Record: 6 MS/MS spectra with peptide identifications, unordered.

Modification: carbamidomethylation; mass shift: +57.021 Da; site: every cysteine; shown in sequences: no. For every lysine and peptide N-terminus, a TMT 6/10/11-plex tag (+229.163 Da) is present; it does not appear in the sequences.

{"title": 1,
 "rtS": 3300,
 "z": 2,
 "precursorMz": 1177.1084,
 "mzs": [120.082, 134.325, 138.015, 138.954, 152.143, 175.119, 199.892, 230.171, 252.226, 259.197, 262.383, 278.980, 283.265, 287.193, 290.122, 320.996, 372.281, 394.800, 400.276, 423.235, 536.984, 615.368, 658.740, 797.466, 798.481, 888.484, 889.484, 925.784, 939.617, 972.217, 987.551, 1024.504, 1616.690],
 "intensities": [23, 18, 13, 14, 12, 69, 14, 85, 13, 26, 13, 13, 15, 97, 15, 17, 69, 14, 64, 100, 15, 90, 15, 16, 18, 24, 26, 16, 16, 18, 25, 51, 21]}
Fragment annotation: 120.082 (imm. F); 175.119 (y1); 230.171 (whole tag); 259.197 (a1); 287.193 (b1); 372.281 (a2); 400.276 (b2); 423.235 (y3); 615.368 (b4); 888.484 (b6); 889.484 (b6 iso1); 987.551 (b7); 1024.504 (y10)
Match: GITNLCVIGGDGSLTGADTFR
Confidence: 0.90
PTMs: only the fixed ones
Mass error: +3.2 ppm
Bond coverage: 8 of 20
Source protein: ATP-dependent 6-phosphofructokinase, muscle type (Pfkm, P47857)
Organism: Mus musculus
Stretches of unproven order: T3-N4, L5-C6, I8-D11, G12-D18, T19-F20

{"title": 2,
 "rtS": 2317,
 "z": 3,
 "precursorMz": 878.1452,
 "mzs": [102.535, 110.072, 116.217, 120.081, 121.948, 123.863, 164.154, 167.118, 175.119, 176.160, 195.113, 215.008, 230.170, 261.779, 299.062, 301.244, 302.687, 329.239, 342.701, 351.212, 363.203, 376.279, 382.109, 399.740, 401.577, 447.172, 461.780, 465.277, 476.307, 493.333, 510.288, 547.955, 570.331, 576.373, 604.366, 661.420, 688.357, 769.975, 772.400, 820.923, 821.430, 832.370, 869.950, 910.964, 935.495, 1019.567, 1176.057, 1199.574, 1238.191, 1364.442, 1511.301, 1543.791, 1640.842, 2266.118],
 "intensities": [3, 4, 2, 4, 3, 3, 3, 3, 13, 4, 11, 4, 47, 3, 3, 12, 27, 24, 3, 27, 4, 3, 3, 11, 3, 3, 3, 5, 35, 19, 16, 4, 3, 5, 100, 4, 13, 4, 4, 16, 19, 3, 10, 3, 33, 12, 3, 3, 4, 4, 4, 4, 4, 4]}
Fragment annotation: 120.081 (imm. F); 167.118 (internal PP-CO); 175.119 (y1); 195.113 (internal PP); 230.170 (whole tag); 301.244 (a1); 329.239 (b1); 363.203 (internal PPPA); 476.307 (b2); 510.288 (y7^2); 576.373 (a3); 604.366 (b3); 661.420 (y3); 688.357 (y11^2); 772.400 (y13^2); 820.923 (y14^2); 821.430 (y14^2 iso1); 1019.567 (y7); 1543.791 (y13); 1640.842 (y14)
Match: VFQPPPPPPAPSGDGATEKER
Confidence: 0.90
PTMs: only the fixed ones
Mass error: +2.9 ppm
Bond coverage: 9 of 20
Source protein: Neurabin-2 (Ppp1r9b, Q6R891)
Organism: Mus musculus
Stretches of unproven order: P9-A10, P11-D14, G15-E18, K19-E20

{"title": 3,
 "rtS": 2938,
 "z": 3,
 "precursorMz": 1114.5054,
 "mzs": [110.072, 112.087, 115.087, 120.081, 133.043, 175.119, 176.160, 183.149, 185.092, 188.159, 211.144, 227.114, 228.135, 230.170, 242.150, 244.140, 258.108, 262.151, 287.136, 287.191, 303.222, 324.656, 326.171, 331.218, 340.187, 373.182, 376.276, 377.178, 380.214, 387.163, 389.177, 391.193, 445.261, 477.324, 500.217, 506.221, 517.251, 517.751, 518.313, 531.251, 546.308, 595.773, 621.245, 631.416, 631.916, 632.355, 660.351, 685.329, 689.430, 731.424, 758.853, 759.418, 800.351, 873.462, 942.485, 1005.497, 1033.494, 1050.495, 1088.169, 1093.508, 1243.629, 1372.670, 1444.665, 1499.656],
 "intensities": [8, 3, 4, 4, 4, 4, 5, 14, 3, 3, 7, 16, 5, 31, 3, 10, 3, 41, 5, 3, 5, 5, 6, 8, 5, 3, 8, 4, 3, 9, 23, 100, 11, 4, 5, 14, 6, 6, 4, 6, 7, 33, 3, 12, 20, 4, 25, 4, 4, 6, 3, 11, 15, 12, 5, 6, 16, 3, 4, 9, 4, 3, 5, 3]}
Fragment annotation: 112.087 (imm. R-NH3); 120.081 (imm. F); 133.043 (imm. C(cam)); 183.149 (internal PI-CO); 211.144 (internal PI); 228.135 (internal VQ); 230.170 (whole tag); 244.140 (internal SR); 287.136 (y2-NH3); 303.222 (a1); 326.171 (internal PLD); 331.218 (b1); 340.187 (internal PIE); 373.182 (y3-H2O); 387.163 (internal DRD); 389.177 (y6^2); 391.193 (y3); 445.261 (b2); 500.217 (internal CPIE); 506.221 (y4); 518.313 (a3); 546.308 (b3); 595.773 (y10^2); 621.245 (y5); 632.355 (a4); 660.351 (b4); 731.424 (a5); 759.418 (b5); 873.462 (b6); 1005.497 (a7); 1033.494 (b7); 1243.629 (b9); 1372.670 (b10)
Match: TNTNVNCPIECFM(ox)PLDVQADRDDSRE
Confidence: 0.99
PTMs: oxidation on M13
Mass error: -0.5 ppm
Bond coverage: 14 of 25
Source protein: Fibronectin (Fn1, P11276)
Organism: Mus musculus
Stretches of unproven order: P8-I9, C11-D16, V17-D20, S24-E26

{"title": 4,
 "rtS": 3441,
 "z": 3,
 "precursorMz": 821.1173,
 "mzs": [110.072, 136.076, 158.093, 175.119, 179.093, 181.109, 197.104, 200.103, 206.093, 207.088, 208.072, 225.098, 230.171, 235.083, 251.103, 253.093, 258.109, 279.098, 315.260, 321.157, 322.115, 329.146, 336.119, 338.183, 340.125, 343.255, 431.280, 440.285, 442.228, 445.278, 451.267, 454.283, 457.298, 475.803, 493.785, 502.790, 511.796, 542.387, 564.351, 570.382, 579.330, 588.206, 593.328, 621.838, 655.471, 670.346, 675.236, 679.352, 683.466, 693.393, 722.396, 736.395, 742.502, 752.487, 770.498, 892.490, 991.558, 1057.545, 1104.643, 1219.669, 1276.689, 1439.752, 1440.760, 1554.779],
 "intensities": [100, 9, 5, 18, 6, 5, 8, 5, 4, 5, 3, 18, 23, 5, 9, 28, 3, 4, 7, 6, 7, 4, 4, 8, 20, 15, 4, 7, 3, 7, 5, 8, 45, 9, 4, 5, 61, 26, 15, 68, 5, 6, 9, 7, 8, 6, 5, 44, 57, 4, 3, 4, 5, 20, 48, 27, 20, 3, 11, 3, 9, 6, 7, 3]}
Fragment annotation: 110.072 (imm. H); 136.076 (imm. Y); 158.093 (y1-NH3); 175.119 (y1); 197.104 (internal SH-CO); 200.103 (internal AQ); 207.088 (internal SH-H2O); 225.098 (internal SH); 230.171 (whole tag); 251.103 (internal DY-CO); 253.093 (internal HD); 258.109 (internal QE); 279.098 (internal DY); 315.260 (a1); 321.157 (y2-NH3); 322.115 (internal SHD-H2O); 329.146 (internal AQE); 336.119 (internal DYG); 338.183 (y2); 340.125 (internal SHD); 343.255 (b1); 442.228 (internal AQEL); 445.278 (b6-H2O^2); 451.267 (y3); 454.283 (b6^2); 457.298 (b2); 502.790 (b7-H2O^2); 511.796 (b7^2); 542.387 (a3); 564.351 (y4); 570.382 (b3); 593.328 (b8^2); 621.838 (b9^2); 655.471 (a4); 670.346 (b10-H2O^2); 679.352 (b10^2); 683.466 (b4); 693.393 (y5); 742.502 (a5); 752.487 (b5-H2O); 770.498 (b5); 892.490 (y7); 991.558 (y8); 1104.643 (y9); 1219.669 (y10); 1276.689 (y11); 1439.752 (y12); 1440.760 (y12 iso1); 1554.779 (y13)
Match: INLLSHDYGDIVAQELLYR
Confidence: 0.99
PTMs: only the fixed ones
Mass error: +3.5 ppm
Bond coverage: 17 of 18
Source protein: Mesoderm-specific transcript protein (Mest, Q07646)
Organism: Mus musculus
Stretches of unproven order: A13-Q14

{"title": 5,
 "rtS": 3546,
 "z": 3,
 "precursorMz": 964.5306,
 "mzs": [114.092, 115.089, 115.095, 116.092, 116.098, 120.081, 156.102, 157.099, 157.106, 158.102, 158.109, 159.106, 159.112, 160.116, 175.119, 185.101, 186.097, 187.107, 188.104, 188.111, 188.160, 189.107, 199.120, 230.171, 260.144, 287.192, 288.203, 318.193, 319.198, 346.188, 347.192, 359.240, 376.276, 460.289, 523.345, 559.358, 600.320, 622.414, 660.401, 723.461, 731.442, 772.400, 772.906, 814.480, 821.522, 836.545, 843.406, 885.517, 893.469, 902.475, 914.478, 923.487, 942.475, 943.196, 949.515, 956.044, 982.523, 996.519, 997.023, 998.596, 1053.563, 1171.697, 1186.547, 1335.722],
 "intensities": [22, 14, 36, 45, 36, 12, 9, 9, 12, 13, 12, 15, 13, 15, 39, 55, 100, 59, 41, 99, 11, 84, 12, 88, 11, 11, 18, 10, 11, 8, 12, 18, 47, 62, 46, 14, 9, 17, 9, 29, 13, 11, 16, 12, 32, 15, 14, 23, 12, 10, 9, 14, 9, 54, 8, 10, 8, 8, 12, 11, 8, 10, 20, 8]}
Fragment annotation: 120.081 (imm. F); 230.171 (whole tag); 287.192 (b1); 376.276 (y1); 523.345 (y2); 600.320 (b4-CH4SO); 622.414 (y3); 723.461 (y4); 821.522 (y10^2); 836.545 (y5); 843.406 (b6-CH4SO); 942.475 (b7-CH4SO); 943.196 (parent-CH4SO^3); 1171.697 (y8); 1186.547 (b9-CH4SO)
Match: GM(ox)TENEVEDKLTSFITVFK
Confidence: 0.90
PTMs: oxidation on M2
Mass error: +3.2 ppm
Bond coverage: 8 of 18
Source protein: Cullin-2 (Cul2, Q9D4H8)
Organism: Mus musculus
Stretches of unproven order: M2-D9, K10-L11, T12-F14

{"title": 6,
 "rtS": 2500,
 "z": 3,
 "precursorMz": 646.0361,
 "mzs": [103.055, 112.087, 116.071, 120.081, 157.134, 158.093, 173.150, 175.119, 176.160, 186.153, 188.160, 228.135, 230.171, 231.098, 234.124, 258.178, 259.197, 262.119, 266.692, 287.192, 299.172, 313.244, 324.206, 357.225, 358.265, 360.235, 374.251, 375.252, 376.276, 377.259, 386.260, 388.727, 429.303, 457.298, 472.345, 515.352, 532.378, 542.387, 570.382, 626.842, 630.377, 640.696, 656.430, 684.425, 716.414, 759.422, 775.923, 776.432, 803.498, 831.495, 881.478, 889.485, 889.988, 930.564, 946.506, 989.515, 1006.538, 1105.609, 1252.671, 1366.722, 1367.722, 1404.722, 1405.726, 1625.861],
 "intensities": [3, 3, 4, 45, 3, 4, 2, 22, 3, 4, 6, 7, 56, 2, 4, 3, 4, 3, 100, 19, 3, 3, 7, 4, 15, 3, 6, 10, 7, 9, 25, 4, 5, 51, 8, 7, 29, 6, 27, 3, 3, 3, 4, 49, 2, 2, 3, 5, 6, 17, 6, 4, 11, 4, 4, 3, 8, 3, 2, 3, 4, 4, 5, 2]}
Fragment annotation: 112.087 (imm. R-NH3); 120.081 (imm. F); 158.093 (y1-NH3); 175.119 (y1); 228.135 (internal IN); 230.171 (whole tag); 231.098 (internal TE); 234.124 (internal NF-CO); 258.178 (y2-NH3^2); 259.197 (a1); 262.119 (internal NF); 266.692 (y2^2); 287.192 (b1); 299.172 (internal AIN); 324.206 (y3^2); 358.265 (a2); 386.260 (b2); 388.727 (y4^2); 429.303 (a3); 457.298 (b3); 515.352 (y2-NH3); 532.378 (y2); 542.387 (a4); 570.382 (b4); 626.842 (y8^2); 630.377 (y3-NH3); 656.430 (a5); 684.425 (b5); 759.422 (y4-NH3); 775.923 (y11^2); 776.432 (y11^2 iso1); 803.498 (a6); 831.495 (b6); 930.564 (b7); 989.515 (y6-NH3); 1006.538 (y6); 1105.609 (y7); 1252.671 (y8); 1366.722 (y9); 1367.722 (y9 iso1); 1404.722 (b11); 1405.726 (b11 iso1)
Match: GVAINFVTEEDKR
Confidence: 0.99
PTMs: only the fixed ones
Mass error: +1.7 ppm
Bond coverage: 11 of 12
Source protein: Eukaryotic initiation factor 4A-II (Eif4a2, P10630)
Organism: Mus musculus
Stretches of unproven order: T8-E9

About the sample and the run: The origin of the sample is Mus musculus. Cleaved with trypsin. The fragmentation method was HCD, and the measurements were made on Q Exactive.